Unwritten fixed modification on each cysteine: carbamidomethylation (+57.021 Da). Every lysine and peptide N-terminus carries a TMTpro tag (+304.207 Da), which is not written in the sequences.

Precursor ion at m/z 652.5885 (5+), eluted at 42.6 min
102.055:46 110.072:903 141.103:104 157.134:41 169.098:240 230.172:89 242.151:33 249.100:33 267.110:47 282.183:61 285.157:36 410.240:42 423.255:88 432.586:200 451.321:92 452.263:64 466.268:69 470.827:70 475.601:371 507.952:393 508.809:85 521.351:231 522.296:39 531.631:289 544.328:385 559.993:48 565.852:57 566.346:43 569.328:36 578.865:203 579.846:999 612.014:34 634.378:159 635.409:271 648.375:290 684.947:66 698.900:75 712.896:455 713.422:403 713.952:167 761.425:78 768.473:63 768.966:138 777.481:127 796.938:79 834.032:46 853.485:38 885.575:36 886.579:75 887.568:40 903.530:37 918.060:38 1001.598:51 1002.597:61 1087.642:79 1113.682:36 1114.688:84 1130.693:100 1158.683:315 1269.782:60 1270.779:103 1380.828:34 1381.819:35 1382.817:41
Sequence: RLEAELAAHEPAIQGVLDTGKK, firm
Modified residues: only the fixed ones | Elemental formula: C126[13C]21H247N33[15N]6O42 | Calculated monoisotopic mass: 3257.8917 Da | Precursor error: +4.4 ppm | Share of listed intensity explained: 78% | Protein match: Spectrin alpha chain, non-erythrocytic 1 (Sptan1, P16546) | Position in protein: 1808-1829 | Order not fixed by the main ion series: R1-E5, G20-K21
Peak annotations: 102.06 Imm-E; 110.07 Imm-H; 141.10 internal PA-CO; 169.10 internal PA; 242.15 internal IQ; 249.10 internal HE-H2O; 267.11 internal HE; 282.18 internal PAI; 285.16 internal QGV; 410.24 internal PAIQ; 432.59 b_9+++; 451.32 y_1; 452.26 b_5++; 470.83 y_3++; 475.60 b_10+++; 507.95 b_11+++; 508.81 b_6++; 521.35 y_4++; 531.63 b_12+++; 544.33 b_7++; 569.33 b_13+++; 578.87 y_5++; 579.85 b_8++; 612.01 b_14+++; 635.41 y_6++; 648.38 b_9++; 684.95 y_7++; 712.90 b_10++; 761.43 b_11++; 768.47 y_9-H2O++; 768.97 y_9-NH3++; 777.48 y_9++; 796.94 b_12++; 834.03 y_10++; 853.49 b_13++; 903.53 b_5; 1087.64 b_7; 1130.69 a_8; 1158.68 b_8

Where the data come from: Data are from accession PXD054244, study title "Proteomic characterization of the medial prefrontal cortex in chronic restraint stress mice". The sample was obtained from Mus musculus. Experimental condition: material: medial prefrontal cortex. Enzymatic digestion was performed using trypsin. Spectra were acquired on Orbitrap Fusion Lumos.